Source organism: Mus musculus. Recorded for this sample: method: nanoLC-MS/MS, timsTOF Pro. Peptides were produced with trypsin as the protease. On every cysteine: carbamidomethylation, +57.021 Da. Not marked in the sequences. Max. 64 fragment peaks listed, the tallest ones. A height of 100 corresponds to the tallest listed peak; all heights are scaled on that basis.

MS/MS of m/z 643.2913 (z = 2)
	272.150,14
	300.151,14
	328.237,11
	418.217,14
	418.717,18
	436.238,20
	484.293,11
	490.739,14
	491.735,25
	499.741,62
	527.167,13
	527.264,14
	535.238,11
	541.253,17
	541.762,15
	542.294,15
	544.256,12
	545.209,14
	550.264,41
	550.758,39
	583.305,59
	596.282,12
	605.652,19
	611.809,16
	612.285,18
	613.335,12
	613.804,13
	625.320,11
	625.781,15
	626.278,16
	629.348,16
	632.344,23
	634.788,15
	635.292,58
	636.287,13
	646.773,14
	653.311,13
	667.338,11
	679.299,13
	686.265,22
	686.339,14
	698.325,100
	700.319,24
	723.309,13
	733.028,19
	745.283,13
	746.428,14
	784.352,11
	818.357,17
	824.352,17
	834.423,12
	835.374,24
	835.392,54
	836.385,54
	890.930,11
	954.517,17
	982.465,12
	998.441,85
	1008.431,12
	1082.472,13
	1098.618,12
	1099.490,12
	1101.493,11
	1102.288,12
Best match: WTYHDFFNR
Estimated confidence: almost certain
Modified residues: none; Chemical formula: C62H76N16O15; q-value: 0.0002; Protein match: Unconventional myosin-Vb (Myo5b, P21271); Order not shown by the fragments: F7-R9
Matched peaks: 698.325 (y5+), 998.441 (y7+), 583.305 (y4+), 835.392 (y6+), 436.238 (y3+), 541.253 (y8-H2O++), 818.357 (y6-NH3+), 634.788 (precursor-NH3++), 1082.472 (y8-NH3+), 1099.490 (y8+)